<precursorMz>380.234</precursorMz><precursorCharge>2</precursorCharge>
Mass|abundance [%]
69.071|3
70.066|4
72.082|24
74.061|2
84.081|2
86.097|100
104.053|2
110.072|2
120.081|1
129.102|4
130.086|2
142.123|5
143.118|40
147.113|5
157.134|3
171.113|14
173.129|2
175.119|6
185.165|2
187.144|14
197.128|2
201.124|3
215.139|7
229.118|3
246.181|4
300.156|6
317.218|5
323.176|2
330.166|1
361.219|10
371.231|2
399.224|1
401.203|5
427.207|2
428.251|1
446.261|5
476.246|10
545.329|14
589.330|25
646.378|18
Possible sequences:
- ITVEAVK | 0.99
Modified residues: none
Elemental formula: C34H62N8O11
Calculated mass: 758.4538 Da
Bond coverage: 6 of 6
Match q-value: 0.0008
Measured neutral mass: 758.453 Da
Stretches of unproven order: none
Marked peaks: 72.082 is immonium V; 74.061 is immonium T; 84.081 is immonium K-NH3; 86.097 is immonium L/I; 129.102 is y1-H2O; 130.086 is y1-NH3; 147.113 is y1; 173.129 is int(TV-CO); 187.144 is a2; 197.128 is b2-H2O; 201.124 is int(TV); 215.139 is b2; 229.118 is int(VE); 246.181 is y2; 300.156 is int(VEA); 317.218 is y3; 330.166 is int(TVE); 371.231 is p-H2O²⁺; 401.203 is int(TVEA); 428.251 is y4-H2O; 446.261 is y4; 545.329 is y5; 646.378 is y6
Likely also present: AVLDSVR (2+), giving 171.113 is b2; 175.119 is y1; 361.219 is y3; 399.224 is b4; 476.246 is y4; 589.330 is y5

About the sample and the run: Taxon: Paracoccus denitrificans SD1. Sample conditions: material: cells. Digestion of the proteins employed trypsin. MS instrument: Orbitrap Exploris 480 | fragmentation: HCD.